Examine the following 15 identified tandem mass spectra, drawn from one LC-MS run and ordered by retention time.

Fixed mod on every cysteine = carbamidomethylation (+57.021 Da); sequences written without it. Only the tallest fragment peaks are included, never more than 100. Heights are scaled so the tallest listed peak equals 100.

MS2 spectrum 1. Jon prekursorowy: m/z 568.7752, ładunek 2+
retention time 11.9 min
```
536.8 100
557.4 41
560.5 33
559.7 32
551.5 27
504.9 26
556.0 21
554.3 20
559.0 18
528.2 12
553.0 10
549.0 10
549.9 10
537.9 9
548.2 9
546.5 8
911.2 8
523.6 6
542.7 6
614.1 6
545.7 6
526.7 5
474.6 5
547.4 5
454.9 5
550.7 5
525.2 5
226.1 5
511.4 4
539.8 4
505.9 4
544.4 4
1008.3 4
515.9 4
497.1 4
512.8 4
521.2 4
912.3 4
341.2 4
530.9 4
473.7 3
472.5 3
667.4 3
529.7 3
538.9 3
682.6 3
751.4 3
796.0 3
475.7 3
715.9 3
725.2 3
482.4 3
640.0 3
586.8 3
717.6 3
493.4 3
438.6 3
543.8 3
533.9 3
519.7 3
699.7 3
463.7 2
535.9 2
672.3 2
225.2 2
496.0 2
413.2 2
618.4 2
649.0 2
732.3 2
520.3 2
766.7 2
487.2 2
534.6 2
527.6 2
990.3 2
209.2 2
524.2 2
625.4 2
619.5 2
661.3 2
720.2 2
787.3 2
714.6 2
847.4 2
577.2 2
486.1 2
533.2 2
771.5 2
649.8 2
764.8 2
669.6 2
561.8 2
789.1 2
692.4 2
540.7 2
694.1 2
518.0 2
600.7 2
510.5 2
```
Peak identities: 559.7 is precursor-H2O(2+); 504.9 is y10(2+); 226.1 is b2; 341.2 is b3; 209.2 is b2-NH3
Peptide: KPDGGM[+15.9949]AAM[+15.9949]VK (high, 90%)
From protein: Basal-body rod modification protein FlgD (VC_2198, Q9KQ09)

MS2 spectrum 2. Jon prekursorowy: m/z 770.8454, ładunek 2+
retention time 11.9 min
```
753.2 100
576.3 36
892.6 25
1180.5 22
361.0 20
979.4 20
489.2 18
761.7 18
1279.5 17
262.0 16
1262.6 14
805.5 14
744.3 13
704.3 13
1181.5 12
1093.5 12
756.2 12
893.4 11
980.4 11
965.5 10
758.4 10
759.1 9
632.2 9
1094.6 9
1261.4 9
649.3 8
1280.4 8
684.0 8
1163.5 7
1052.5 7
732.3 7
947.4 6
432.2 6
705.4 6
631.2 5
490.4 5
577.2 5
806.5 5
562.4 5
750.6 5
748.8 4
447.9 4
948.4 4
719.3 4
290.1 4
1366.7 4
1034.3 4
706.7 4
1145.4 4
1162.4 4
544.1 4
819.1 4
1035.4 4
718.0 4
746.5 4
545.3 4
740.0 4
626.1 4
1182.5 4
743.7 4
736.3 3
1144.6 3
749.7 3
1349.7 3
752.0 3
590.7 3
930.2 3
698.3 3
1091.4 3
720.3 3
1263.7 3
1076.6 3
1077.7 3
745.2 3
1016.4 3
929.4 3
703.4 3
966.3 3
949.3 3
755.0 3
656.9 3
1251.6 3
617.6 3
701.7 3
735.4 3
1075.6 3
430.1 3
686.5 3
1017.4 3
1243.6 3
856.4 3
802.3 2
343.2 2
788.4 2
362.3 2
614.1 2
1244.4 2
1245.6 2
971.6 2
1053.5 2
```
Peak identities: 576.3 is y6; 892.6 is y9; 1180.5 is y12; 361.0 is b4; 979.4 is y10; 489.2 is y5; 761.7 is precursor-H2O(2+); 1279.5 is b14; 262.0 is a3 or y2; 805.5 is y8; 704.3 is y7; 1181.5 is y12+i; 1093.5 is y11; 893.4 is y9+i; 980.4 is y10+i; 632.2 is b7-NH3; 1094.6 is y11+i; 1261.4 is b14-H2O; 649.3 is b7; 1280.4 is b14+i; 432.2 is y4; 705.4 is y7+i; 631.2 is b7-H2O; 577.2 is y6+i; 806.5 is y8+i; 719.3 is b8-NH3; 290.1 is b3; 1034.3 is b11-H2O; 544.1 is b6-H2O; 736.3 is b8; 1091.4 is b12-H2O; 1251.6 is y13; 430.1 is b5-H2O; 788.4 is y8-NH3
Peptide: SSDASNSSTQSGAVSR (very high, 99%)
From protein: Negative regulator of flagellin synthesis (VC_2204, Q9KQ03)

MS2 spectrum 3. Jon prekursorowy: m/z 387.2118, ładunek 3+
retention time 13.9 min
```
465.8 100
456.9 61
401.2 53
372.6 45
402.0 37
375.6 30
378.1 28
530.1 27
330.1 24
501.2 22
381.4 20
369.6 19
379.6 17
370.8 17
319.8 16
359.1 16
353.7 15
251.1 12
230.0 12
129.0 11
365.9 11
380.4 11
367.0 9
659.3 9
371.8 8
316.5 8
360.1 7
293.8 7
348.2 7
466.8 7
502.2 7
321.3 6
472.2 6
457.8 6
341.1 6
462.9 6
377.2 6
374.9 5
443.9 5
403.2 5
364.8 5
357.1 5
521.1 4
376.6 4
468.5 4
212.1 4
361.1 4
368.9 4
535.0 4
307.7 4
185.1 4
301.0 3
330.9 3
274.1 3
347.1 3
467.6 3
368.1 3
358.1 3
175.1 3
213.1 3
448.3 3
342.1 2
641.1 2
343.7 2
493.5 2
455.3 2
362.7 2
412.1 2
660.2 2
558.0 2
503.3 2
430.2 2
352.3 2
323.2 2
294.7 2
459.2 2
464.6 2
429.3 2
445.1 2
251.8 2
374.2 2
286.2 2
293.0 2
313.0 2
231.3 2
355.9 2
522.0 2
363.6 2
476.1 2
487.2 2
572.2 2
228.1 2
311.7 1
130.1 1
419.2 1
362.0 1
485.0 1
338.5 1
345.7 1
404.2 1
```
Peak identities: 465.8 is y7(2+); 456.9 is y7-H2O(2+); 401.2 is y6(2+); 530.1 is y8(2+); 330.1 is b5(2+); 501.2 is y4; 381.4 is precursor-H2O(3+); 379.6 is b6(2+); 319.8 is y5(2+); 359.1 is b3; 353.7 is y8(3+); 251.1 is y4(2+); 230.0 is b2; 659.3 is b5; 502.2 is y4+i; 341.1 is b3-H2O; 212.1 is b2-H2O; 274.1 is y2; 175.1 is y1; 660.2 is b5+i
Peptide: TKEYHVQVR (very high, 99%)

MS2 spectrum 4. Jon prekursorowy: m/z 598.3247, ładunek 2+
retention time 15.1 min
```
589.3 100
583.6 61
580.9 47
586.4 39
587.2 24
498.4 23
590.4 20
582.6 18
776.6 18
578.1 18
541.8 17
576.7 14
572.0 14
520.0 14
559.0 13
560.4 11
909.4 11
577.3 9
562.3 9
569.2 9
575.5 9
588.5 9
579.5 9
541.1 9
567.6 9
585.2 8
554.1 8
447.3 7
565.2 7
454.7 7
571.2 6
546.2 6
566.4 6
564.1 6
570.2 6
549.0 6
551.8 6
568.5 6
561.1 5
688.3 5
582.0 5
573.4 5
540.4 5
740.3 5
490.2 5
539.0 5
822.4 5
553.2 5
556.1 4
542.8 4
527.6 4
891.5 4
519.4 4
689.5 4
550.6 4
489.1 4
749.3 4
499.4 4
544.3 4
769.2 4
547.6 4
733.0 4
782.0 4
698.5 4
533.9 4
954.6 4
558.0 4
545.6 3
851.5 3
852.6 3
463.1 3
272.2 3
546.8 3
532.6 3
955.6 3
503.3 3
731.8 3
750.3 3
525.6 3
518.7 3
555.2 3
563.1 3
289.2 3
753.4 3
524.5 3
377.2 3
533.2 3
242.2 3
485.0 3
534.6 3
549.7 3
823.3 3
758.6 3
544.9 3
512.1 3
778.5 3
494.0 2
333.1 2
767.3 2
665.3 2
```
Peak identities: 589.3 is precursor-H2O(2+); 498.4 is y9(2+); 541.8 is y10(2+); 560.4 is y5; 447.3 is y4; 688.3 is y6; 490.2 is b5-H2O; 749.3 is b7; 851.5 is y7; 333.1 is y3
Peptide: LSSGYKINSAR (very high, 99%)
From protein: Flagellin B (flaB, P0C6C4)

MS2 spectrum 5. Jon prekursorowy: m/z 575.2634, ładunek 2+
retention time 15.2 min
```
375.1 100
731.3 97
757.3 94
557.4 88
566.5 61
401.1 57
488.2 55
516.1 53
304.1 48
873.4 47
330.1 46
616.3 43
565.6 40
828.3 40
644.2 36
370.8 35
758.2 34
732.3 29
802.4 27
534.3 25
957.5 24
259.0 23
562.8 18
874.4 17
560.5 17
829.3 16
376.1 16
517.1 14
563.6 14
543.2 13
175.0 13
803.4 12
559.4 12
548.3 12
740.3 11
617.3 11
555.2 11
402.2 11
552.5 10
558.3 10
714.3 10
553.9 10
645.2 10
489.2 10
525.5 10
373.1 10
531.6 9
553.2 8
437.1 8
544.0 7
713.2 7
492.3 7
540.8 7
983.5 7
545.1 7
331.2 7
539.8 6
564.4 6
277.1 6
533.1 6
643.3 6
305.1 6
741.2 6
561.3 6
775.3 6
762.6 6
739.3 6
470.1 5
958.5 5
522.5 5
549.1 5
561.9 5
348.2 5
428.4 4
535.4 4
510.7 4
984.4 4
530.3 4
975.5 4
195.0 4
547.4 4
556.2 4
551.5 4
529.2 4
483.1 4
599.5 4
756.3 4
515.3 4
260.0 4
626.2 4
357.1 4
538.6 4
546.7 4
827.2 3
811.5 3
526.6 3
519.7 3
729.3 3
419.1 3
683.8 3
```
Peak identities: 375.1 is y3; 731.3 is y6; 757.3 is b7-H2O; 566.5 is precursor-H2O(2+); 401.1 is b4-H2O; 488.2 is y4; 516.1 is b5-H2O; 304.1 is y2; 873.4 is y8; 330.1 is b3-H2O; 616.3 is y5; 828.3 is b8-H2O; 644.2 is b6-H2O; 758.2 is b7-H2O+i; 732.3 is y6+i; 802.4 is y7; 259.0 is b2-H2O; 874.4 is y8+i; 376.1 is y3+i; 517.1 is b5-H2O+i; 175.0 is y1; 803.4 is y7+i; 617.3 is y5+i; 402.2 is b4-H2O+i; 714.3 is y6-NH3; 489.2 is y4+i; 713.2 is y6-H2O; 277.1 is b2; 775.3 is b7; 510.7 is y9(2+); 419.1 is b4
Peptide: EM[+15.9949]AADQLAER (very high, 99%)

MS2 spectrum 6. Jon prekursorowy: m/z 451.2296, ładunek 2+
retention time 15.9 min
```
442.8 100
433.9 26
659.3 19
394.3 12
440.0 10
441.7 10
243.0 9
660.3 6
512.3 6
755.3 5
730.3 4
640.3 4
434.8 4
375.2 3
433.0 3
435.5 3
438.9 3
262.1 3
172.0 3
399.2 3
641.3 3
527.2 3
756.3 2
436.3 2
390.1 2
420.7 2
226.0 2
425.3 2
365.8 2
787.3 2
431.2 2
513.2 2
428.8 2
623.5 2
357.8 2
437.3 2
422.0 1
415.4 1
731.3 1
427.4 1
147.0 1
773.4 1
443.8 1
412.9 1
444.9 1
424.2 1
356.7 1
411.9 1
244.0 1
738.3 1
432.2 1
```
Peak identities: 659.3 is y5; 394.3 is y7(2+); 243.0 is b3; 660.3 is y5+i; 512.3 is y4; 755.3 is b7; 730.3 is y6; 640.3 is b6; 375.2 is y3; 262.1 is y2; 172.0 is b2; 527.2 is b5; 756.3 is b7+i; 390.1 is b4; 513.2 is y4+i; 731.3 is y6+i
Peptide: NGAFHLDK (very high, 99%)

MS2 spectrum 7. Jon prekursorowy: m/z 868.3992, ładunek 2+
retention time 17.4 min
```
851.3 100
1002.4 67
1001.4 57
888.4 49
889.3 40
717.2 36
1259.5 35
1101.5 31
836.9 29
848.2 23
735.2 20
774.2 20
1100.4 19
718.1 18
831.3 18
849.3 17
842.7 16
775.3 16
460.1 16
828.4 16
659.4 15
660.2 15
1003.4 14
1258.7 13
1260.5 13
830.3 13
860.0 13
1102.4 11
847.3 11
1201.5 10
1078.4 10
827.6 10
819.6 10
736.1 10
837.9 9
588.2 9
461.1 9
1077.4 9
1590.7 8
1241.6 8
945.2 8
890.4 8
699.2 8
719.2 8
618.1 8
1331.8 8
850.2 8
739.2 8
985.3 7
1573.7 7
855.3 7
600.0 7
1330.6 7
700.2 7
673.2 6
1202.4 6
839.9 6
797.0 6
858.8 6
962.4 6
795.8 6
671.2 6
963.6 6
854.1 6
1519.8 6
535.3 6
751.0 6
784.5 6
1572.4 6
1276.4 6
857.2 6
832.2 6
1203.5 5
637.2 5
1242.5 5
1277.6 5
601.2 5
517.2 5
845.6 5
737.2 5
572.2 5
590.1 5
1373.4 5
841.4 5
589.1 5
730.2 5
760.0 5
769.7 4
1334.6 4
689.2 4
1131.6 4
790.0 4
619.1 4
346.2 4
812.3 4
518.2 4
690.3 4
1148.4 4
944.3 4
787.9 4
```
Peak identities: 1001.4 is y9; 888.4 is y8; 717.2 is b8-H2O; 1259.5 is b13-NH3; 848.2 is b9; 735.2 is b8; 774.2 is y7; 1100.4 is y10; 718.1 is b8-H2O+i; 460.1 is y4 or b5-H2O; 659.4 is y6; 1258.7 is y12; 1260.5 is b13-NH3+i; 830.3 is b9-H2O; 1201.5 is y11; 736.1 is b8+i; 588.2 is y5; 1077.4 is b11; 1241.6 is y12-NH3; 945.2 is b10-NH3; 618.1 is b7-H2O; 1573.7 is y15-H2O; 1202.4 is y11+i; 962.4 is b10; 1276.4 is b13; 1242.5 is y12-NH3+i; 1277.6 is b13+i; 1373.4 is b14-NH3; 589.1 is y5+i; 346.2 is y3; 1148.4 is b12; 944.3 is b10-H2O
Peptide: SGDM[+15.9949]AGTVLNDAQNQAK (very high, 99%)
From protein: Autoinducer 2-binding periplasmic protein LuxP (mglB, A0A5C9SV63)

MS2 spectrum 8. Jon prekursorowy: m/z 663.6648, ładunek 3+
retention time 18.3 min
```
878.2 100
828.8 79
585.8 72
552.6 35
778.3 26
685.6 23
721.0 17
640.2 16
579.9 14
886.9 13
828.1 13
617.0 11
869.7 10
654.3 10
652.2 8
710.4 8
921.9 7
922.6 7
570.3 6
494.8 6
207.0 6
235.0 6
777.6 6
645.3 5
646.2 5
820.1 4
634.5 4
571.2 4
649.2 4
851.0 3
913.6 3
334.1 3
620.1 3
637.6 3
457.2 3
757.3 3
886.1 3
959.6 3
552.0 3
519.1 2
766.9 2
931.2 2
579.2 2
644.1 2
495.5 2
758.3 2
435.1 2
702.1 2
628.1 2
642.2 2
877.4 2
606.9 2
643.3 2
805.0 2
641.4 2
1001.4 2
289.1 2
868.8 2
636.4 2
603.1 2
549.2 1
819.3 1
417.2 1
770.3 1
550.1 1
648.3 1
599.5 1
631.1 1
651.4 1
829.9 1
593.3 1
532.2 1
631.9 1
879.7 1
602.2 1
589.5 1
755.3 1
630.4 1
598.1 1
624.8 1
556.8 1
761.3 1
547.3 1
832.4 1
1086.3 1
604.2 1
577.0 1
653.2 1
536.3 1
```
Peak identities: 878.2 is y16(2+); 828.8 is y15(2+); 585.8 is y16(3+); 552.6 is y10(2+) or y15(3+); 778.3 is y14(2+); 685.6 is y12(2+) or y7; 721.0 is y13(2+); 640.2 is y17(3+); 886.9 is b16(2+); 617.0 is y11(2+); 869.7 is y16-NH3(2+); 710.4 is b12(2+); 921.9 is b17(2+); 570.3 is y6; 494.8 is y9(2+); 207.0 is a2; 235.0 is b2; 851.0 is b15(2+); 334.1 is b3; 620.1 is b6; 457.2 is y5; 757.3 is b7; 959.6 is y17(2+); 766.9 is b13(2+); 579.2 is b10(2+)
Peptide: AYVTNAHEDRFDLPAAAK (very high, 99%)
From protein: Hemolysin (hlyA, P09545)

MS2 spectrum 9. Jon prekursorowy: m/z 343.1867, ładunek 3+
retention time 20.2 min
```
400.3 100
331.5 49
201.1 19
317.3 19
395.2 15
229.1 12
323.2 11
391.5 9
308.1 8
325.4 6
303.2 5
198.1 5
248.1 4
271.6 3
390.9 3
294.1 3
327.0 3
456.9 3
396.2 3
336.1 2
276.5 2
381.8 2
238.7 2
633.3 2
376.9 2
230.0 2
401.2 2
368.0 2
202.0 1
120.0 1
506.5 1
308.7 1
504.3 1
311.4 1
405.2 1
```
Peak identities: 400.3 is y6(2+); 201.1 is a2; 317.3 is b5(2+); 395.2 is y3; 229.1 is b2; 391.5 is y6-H2O(2+) or y6-NH3(2+); 308.1 is b5-H2O(2+); 198.1 is y3(2+); 248.1 is y2; 390.9 is b6(2+); 456.9 is y7(2+); 396.2 is y3+i; 336.1 is y5(2+)
Peptide: DLKFEFTK (very high, 99%)
From protein: Flagellin A (flaA, P0C6C3)

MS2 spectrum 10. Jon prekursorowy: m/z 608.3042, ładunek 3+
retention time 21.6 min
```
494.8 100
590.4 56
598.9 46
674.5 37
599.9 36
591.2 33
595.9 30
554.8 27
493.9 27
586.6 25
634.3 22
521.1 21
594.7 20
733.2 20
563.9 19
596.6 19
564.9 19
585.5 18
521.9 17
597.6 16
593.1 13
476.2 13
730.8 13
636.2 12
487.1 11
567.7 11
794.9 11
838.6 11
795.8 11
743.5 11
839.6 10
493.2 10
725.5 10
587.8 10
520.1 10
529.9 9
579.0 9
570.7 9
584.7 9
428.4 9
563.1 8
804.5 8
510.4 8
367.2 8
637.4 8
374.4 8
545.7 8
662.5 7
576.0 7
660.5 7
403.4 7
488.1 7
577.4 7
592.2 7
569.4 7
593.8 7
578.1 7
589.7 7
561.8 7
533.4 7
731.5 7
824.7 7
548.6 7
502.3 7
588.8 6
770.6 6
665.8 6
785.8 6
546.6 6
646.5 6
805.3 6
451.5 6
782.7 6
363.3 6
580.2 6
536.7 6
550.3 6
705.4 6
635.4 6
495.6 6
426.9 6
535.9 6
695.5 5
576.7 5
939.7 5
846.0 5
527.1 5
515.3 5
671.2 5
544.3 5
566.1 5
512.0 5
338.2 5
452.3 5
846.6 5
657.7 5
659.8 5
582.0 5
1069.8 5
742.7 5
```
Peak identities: 674.5 is y13(2+); 634.3 is y5; 733.2 is y6; 476.2 is b4; 730.8 is y14(2+); 487.1 is y4; 794.9 is y15(2+); 725.5 is b14(2+); 804.5 is y7; 510.4 is b10(2+); 635.4 is y5+i
Peptide: SFQIGADNGEAVM[+15.9949]LNIK (high, 90%)
From protein: Flagellin C (flaC, P0C6C5)

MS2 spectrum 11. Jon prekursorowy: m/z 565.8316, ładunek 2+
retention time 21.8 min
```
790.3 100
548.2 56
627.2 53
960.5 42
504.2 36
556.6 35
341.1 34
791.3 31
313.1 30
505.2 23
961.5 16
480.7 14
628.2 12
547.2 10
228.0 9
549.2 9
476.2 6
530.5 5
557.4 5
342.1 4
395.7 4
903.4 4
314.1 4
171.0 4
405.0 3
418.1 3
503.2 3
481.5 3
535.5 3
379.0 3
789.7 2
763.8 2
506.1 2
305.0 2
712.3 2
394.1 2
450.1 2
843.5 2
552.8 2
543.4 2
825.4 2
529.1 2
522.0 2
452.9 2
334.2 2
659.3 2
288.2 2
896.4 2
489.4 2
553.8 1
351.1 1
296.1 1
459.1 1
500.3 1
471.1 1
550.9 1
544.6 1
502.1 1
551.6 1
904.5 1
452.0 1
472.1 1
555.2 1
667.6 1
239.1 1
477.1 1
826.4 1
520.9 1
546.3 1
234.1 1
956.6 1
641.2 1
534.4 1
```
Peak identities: 790.3 is y6; 627.2 is y5; 960.5 is y8; 504.2 is b5; 556.6 is precursor-H2O(2+); 341.1 is b4; 791.3 is y6+i; 313.1 is a4; 961.5 is y8+i; 480.7 is y8(2+); 628.2 is y5+i; 228.0 is b3; 476.2 is a5; 395.7 is y6(2+); 903.4 is y7; 171.0 is b2; 305.0 is y5-H2O(2+); 712.3 is b7-H2O; 904.5 is y7+i
Peptide: AVGIYPEILR (very high, 99%)

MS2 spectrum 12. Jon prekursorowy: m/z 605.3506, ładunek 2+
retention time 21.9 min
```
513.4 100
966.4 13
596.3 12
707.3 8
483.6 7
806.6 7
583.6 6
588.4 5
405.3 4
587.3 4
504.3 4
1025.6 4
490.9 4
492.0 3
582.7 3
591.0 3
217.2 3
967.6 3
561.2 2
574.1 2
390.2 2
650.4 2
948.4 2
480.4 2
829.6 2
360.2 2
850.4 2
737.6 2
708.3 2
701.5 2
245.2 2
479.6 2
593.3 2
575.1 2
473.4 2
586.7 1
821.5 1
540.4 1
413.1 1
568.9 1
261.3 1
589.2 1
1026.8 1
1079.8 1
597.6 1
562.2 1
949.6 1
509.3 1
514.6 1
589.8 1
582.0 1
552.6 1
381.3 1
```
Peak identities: 513.4 is y9(2+); 596.3 is precursor-H2O(2+); 504.3 is y9-H2O(2+); 1025.6 is y9; 829.6 is y7; 360.2 is y3
Peptide: ALPVQDILNAR (very high, 99%)
From protein: Methionyl-tRNA formyltransferase (fmt, Q9KVU4)

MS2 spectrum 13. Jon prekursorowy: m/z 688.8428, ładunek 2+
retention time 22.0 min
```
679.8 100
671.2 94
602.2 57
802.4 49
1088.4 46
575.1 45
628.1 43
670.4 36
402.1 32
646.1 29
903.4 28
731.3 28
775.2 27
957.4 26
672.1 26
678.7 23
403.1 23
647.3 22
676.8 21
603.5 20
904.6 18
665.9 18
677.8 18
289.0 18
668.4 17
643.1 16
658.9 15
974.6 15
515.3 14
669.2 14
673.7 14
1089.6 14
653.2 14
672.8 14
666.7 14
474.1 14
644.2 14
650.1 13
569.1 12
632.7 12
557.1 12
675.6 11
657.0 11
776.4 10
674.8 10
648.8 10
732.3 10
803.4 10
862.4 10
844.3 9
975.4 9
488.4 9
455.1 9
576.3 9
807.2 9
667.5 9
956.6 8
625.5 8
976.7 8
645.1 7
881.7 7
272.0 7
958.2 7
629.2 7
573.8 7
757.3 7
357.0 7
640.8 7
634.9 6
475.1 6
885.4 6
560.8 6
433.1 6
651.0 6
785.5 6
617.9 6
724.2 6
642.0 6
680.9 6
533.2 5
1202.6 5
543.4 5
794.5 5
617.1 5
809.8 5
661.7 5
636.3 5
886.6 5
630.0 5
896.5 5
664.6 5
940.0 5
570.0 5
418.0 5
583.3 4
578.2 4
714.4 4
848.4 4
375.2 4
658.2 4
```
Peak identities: 679.8 is precursor-H2O(2+); 602.2 is y5; 802.4 is y7; 1088.4 is b10; 575.1 is b5; 628.1 is b6-H2O; 402.1 is y3; 646.1 is b6; 903.4 is y8; 731.3 is y6; 775.2 is b7; 957.4 is b9-H2O or y9-NH3; 289.0 is y2; 515.3 is y4; 474.1 is b4; 557.1 is b5-H2O; 732.3 is y6+i; 803.4 is y7+i; 862.4 is b8; 844.3 is b8-H2O; 576.3 is b5+i; 272.0 is y2-NH3; 757.3 is b7-H2O; 885.4 is y8-H2O; 375.2 is a3
Peptide: [-17.0265]-QQYATAESLLNR (very high, 99%)
From protein: Hemolysin (hlyA, P09545)

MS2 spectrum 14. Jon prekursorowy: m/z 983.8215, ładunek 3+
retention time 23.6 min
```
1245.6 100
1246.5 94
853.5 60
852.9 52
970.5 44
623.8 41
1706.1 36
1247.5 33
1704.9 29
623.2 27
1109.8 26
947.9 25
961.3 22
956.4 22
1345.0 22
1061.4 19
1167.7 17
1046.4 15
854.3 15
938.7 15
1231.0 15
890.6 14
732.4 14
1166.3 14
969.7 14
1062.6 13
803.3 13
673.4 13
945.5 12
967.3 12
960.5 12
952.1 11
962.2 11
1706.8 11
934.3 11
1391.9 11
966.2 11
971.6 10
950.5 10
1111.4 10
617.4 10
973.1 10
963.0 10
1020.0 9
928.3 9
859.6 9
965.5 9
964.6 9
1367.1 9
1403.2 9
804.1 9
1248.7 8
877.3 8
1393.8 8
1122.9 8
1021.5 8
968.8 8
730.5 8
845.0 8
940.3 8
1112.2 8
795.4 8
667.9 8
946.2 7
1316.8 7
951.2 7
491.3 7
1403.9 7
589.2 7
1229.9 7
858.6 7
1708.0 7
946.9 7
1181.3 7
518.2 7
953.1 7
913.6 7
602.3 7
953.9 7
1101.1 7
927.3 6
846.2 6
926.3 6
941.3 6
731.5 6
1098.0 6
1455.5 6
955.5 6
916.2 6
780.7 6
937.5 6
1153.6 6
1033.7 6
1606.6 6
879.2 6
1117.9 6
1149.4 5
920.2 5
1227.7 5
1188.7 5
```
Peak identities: 1245.6 is y12; 1246.5 is y12+i; 852.9 is b17(2+) or y17(2+); 623.8 is b12(2+) or y12(2+); 1706.1 is b17+i; 1704.9 is b17; 1109.8 is b22(2+); 1061.4 is b10; 1046.4 is y21(2+); 732.4 is y7; 1166.3 is b23(2+); 1062.6 is b10+i; 803.3 is b16(2+); 617.4 is b6; 859.6 is b8; 1367.1 is b27(2+); 491.3 is y5; 518.2 is b5; 602.3 is y6-NH3; 780.7 is y15(2+)
Peptide: LGLAYVIEMANAGSSQVPDDSVLQDGTAK (high, 90%)

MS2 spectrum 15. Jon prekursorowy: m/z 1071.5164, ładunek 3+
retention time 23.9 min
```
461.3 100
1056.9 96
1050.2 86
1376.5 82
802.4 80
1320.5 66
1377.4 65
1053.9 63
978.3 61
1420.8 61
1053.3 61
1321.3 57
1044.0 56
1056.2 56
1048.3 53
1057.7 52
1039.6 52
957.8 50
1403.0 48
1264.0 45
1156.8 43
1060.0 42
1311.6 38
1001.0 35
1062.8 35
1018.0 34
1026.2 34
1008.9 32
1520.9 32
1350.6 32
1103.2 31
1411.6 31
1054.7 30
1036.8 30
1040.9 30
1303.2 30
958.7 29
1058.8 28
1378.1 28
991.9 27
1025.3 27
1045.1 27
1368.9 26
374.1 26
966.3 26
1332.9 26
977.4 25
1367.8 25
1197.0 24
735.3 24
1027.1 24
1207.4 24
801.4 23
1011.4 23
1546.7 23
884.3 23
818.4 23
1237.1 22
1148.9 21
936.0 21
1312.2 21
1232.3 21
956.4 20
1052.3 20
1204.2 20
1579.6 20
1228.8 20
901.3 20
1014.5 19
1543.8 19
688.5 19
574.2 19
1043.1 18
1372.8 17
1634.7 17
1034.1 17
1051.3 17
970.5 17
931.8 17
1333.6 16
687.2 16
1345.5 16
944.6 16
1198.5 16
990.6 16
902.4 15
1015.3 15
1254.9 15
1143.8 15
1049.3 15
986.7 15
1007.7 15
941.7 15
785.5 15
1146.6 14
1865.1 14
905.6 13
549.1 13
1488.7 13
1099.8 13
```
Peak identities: 461.3 is y4; 1376.5 is b26(2+); 802.4 is y7; 1320.5 is b25(2+); 1264.0 is b24(2+); 1156.8 is b22(2+); 374.1 is y3; 1332.9 is y24(2+); 1367.8 is b26-H2O(2+); 1197.0 is b23-H2O(2+); 1232.3 is y22(2+); 901.3 is y8; 1014.5 is y9; 574.2 is y5; 1372.8 is y12; 1634.7 is y14; 931.8 is y16(2+); 687.2 is y6 or y12(2+); 1143.8 is y10; 549.1 is b6; 1099.8 is b21(2+)
Peptide: GSFGSISNGSLEQSNIDM[+15.9949]TQELVDLISAQR (high, 90%)

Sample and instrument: The sample analysed here came from Vibrio cholerae. The study asks how the rhomboid-like protease rhombosortase (RssP) affects the release of GlyGly-CTERM proteins such as the serine protease VesB by Vibrio cholerae. Culture supernatants of wild type and an rssP::kan insertion mutant grown in LB were pooled from three experiments, separated by SDS-PAGE into ten gel segments and compared by spectral counting. The sample: strain: N16961 (El Tor O1); material: culture supernatant; genotype: wild type; medium: LB broth; fraction: gel segment 10. Enzyme: trypsin. The instrument in this experiment was LTQ Orbitrap Velos. Expect fragment mass errors of up to 0.5 m/z.